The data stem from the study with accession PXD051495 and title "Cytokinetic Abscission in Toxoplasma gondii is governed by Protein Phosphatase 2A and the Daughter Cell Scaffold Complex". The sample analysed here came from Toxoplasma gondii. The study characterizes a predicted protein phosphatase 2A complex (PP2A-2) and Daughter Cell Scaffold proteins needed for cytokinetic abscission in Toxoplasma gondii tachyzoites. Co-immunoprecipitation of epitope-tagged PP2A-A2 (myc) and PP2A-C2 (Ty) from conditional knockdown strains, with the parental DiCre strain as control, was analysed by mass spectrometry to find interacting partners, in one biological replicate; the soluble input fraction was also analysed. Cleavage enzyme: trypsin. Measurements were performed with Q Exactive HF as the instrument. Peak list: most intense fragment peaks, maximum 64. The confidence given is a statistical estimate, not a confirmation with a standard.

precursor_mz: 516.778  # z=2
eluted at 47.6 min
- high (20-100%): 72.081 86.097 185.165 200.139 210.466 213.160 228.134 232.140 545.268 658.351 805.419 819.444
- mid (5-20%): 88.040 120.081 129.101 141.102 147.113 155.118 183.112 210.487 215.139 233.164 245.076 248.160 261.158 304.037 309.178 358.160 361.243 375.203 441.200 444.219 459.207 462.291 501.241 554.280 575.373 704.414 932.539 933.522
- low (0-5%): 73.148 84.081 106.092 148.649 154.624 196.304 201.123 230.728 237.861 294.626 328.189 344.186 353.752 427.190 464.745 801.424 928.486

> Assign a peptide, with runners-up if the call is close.
NIFLTPDGR, 99%

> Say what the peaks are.
86.097 imm(L/I), 88.040 imm(D), 120.081 imm(F), 200.139 a2, 215.139 internal LT, 228.134 b2, 232.140 y2, 233.164 internal IF-CO, 261.158 internal IF, 375.203 b3, 427.190 y4-NH3, 444.219 y4, 545.268 y5, 658.351 y6, 805.419 y7
Probable co-eluting peptide: VLDELTLTK [z=2] - 147.113 y1, 213.160 b2, 248.160 y2, 328.189 b3, 361.243 y3, 462.291 y4, 575.373 y5, 704.414 y6, 819.444 y7